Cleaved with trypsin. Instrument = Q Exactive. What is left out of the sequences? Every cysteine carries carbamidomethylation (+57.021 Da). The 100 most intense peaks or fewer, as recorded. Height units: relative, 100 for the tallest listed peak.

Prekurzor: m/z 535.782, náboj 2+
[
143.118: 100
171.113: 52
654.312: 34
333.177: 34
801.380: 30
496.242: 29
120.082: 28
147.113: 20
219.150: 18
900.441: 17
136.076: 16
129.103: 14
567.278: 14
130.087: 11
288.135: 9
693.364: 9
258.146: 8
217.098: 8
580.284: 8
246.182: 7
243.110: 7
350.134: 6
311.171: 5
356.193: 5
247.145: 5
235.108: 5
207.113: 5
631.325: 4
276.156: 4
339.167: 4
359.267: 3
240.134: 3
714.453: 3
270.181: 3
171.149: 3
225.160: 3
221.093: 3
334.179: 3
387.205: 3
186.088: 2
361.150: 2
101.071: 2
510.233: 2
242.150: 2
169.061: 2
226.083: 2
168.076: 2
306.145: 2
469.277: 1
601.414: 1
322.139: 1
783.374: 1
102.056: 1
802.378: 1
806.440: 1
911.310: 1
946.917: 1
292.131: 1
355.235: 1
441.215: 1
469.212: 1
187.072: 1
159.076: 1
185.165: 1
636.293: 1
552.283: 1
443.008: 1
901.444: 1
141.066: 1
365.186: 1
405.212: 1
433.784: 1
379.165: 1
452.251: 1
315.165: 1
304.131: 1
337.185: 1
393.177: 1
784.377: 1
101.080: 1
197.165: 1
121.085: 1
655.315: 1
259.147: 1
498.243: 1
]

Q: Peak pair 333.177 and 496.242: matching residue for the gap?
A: The two peaks differ by 163.065; this matches tyrosine (Y), residue mass 163.063.

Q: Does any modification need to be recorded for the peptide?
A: Modifications to report: none.

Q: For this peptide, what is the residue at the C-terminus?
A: Lysine, i.e. K.

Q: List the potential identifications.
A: AVVFSAYGEK
ID confidence: confident

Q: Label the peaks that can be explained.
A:
y1 +K 147.113
y2 +E 276.156
y3 +G 333.177
y4 +Y 496.242
y5 +A 567.278
y6 +S 654.312
y7 +F 801.380
y8 +V 900.441
b2 +AV 171.113
b3 +V 270.181
y1-H2O 129.103
y1-NH3 130.087
y2-H2O 258.146
y3-H2O 315.165
y7-H2O 783.374
a2 143.118
internal-SA-H2O 141.066
internal-SA 159.076
internal-GE-H2O 169.061
internal-GE 187.072
internal-FS-CO 207.113
internal-FS-H2O 217.098
internal-VF-CO 219.150
internal-YG 221.093
internal-FS 235.108
internal-VF 247.145
internal-FSA-H2O 288.135
internal-AYG 292.131
internal-SAY-H2O 304.131
internal-FSA 306.145
internal-SAY 322.139
internal-VFS 334.179
internal-YGE 350.134
internal-SAYG 379.165
internal-VFSA 405.212
internal-FSAY 469.212
immonium E 102.056
immonium F 120.082
immonium Y 136.076
immonium F isotope 121.085
y2-H2O isotope 259.147
y6 isotope 655.315
y7-H2O isotope 784.377
y7 isotope 802.378
y8 isotope 901.444
Likely also present: QGGINGALIVK [z=2] - b2 186.088, b3 243.110, y2 246.182, b4 356.193, y3 359.267, y7 714.453